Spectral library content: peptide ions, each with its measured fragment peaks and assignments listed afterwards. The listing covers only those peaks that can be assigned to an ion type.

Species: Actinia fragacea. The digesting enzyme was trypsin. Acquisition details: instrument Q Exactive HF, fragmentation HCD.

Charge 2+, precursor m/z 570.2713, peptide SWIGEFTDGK
102.055 | 5 (E immonium)
120.080 | 23 (F immonium)
129.102 | 13 (y1-H2O)
147.112 | 7 (y1)
159.091 | 9 (W immonium)
204.133 | 20 (y2)
217.081 | 7 (int(TD))
246.123 | 85 (a2)
274.117 | 100 (b2)
319.160 | 15 (y3)
420.207 | 18 (y4)
549.266 | 5 (y5-H2O)
567.273 | 17 (y5)
696.316 | 5 (y6)
735.327 | 5 (y7-H2O)
753.336 | 65 (y7)
848.412 | 6 (y8-H2O)
866.421 | 52 (y8)
Probability correct: 0.99